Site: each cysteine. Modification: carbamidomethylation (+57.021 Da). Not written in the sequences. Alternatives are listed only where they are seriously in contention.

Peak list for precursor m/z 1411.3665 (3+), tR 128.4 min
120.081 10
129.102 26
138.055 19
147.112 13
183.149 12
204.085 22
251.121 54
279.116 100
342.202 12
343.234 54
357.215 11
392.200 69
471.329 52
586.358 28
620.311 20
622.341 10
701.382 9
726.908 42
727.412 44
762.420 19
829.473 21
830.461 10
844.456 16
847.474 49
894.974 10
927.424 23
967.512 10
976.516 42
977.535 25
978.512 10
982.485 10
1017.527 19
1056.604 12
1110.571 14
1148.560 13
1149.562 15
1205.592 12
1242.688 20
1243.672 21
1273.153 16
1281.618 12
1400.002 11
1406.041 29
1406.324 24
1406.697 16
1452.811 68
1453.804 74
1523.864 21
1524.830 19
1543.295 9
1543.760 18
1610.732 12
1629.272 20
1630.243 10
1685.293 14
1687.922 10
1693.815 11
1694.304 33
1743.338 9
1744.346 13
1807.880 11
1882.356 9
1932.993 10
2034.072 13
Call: MFILDKVEGDTCSLNEFSITGSTYAPIGEVQKDDKPVK (fairly high, 90%)
Modified residues: only the fixed ones
Molecular formula: C186H295N45O63S2
Monoisotopic mass: 4231.0705 Da
Intensity explained: 64%
Cleavages seen: 15 of 37
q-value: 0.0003
Species: Mus musculus
Ions assigned: 147.112 (y1), 343.234 (y3), 471.329 (y4), 586.358 (y5), 701.382 (y6), 829.473 (y7), 1056.604 (y9), 1452.811 (y13), 726.908 (y13²⁺), 1523.864 (y14), 762.420 (y14²⁺), 279.116 (b2), 392.200 (b3), 620.311 (b5), 847.474 (b7), 976.516 (b8), 1148.560 (b10), 129.102 (y1-H2O), 1629.272 (b30-H2O²⁺), 1693.815 (b31-NH3²⁺), 251.121 (a2), 342.202 (ILD internal), 357.215 (LDK internal), 120.081 (imm F), 727.412 (y13²⁺ isotope), 1149.562 (b10 isotope), 1453.804 (y13 isotope), 1694.304 (b31-NH3²⁺ isotope)

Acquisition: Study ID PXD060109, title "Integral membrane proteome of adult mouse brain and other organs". The sample under study is from Mus musculus. Recorded for this sample: genotype: wild type; material: heart; extract: integral membrane fraction (carbonate-extracted); time: adult. Digested with trypsin.